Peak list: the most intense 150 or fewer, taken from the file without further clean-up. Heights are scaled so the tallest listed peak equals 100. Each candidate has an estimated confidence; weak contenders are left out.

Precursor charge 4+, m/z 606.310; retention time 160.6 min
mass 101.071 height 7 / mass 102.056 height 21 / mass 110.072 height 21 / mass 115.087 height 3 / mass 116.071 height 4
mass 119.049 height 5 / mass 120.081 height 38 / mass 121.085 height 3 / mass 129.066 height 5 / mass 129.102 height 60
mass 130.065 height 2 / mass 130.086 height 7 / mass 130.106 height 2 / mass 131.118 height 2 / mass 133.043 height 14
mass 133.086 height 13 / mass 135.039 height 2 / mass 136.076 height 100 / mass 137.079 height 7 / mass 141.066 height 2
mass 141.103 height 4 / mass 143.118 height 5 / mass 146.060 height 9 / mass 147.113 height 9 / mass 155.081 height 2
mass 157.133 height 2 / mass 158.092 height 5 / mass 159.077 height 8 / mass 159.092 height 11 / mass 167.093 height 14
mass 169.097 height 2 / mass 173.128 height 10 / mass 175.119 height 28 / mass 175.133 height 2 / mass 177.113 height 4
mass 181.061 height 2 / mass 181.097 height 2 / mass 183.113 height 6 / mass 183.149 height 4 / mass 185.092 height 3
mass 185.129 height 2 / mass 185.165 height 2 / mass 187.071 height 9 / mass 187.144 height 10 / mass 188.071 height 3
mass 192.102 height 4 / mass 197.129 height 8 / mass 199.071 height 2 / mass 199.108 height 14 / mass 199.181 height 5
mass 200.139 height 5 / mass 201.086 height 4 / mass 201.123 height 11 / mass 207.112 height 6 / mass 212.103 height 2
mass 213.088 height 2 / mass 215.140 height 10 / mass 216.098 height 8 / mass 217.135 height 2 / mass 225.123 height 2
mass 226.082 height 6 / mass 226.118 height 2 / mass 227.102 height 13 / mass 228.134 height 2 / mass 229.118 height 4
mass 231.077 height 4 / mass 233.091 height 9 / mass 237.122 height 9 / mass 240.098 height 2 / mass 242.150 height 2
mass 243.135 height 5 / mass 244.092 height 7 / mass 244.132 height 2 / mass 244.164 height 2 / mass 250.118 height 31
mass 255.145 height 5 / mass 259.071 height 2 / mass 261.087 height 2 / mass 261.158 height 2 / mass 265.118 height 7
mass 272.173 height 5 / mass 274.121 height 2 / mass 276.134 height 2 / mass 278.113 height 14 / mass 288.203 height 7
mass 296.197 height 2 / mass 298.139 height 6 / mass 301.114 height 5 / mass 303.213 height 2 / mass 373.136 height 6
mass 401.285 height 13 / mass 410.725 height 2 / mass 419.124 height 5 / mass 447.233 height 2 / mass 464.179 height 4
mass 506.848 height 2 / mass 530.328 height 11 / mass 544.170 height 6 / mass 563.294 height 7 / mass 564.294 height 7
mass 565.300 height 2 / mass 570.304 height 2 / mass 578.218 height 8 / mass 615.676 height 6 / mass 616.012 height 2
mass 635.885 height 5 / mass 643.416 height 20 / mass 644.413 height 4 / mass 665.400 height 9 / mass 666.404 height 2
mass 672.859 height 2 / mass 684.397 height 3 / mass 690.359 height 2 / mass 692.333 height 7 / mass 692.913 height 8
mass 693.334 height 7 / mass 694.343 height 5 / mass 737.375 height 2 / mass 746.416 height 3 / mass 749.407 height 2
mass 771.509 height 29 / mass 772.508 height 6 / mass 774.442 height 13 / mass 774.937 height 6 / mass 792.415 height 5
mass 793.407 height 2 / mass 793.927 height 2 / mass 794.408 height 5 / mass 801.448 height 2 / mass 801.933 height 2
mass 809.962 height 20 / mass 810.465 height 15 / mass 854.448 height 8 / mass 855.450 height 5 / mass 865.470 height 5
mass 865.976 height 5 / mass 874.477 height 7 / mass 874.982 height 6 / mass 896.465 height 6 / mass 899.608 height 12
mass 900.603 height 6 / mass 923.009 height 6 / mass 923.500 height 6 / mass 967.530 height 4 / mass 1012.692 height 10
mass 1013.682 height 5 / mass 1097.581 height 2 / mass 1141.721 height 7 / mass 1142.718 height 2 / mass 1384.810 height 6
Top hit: NYGENPEAYNEELKKLELLR
Confidence: firm, 99%
Could also be: none in contention
Theoretical neutral mass: 2421.2176 Da
Share of listed intensity explained: 43%
Backbone bonds with an ion: 17 of 19
Order taken from the database: N1-Y2, G3-E4
Fragment ions:
mz,ion
102.06,E immonium
136.08,Y immonium
137.08,Y immonium iso1
158.09,y1-NH3
175.12,y1
250.12,a2
261.09,b2-NH3
278.11,b2
288.20,y2
298.14,PEA internal
301.11,GEN internal
373.14,NEE internal
401.29,y3
464.18,b4
506.85,y8++
530.33,y4
578.22,b5
615.68,y15+++
616.01,y15+++ iso1
635.89,y10++
643.42,y5
684.40,y11-NH3++
692.91,y11++
771.51,y6
772.51,y6 iso1
774.44,y12++
774.94,y12++ iso1
801.45,y13-NH3++
809.96,y13++
810.47,y13++ iso1
865.47,y14-H2O++
865.98,y14-H2O++ iso1
874.48,y14++
874.98,y14++ iso1
899.61,y7
900.60,y7 iso1
923.01,y15++
1012.69,y8
1141.72,y9
1142.72,y9 iso1
1384.81,y11

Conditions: Sample source (organism): Homo sapiens. The sample: material: peripheral blood mononuclear cells; treatment: untreated control; extract: cytoplasmic proteins; method: LC-MS/MS, Q Exactive. Protein cleavage by trypsin. These are HCD spectra.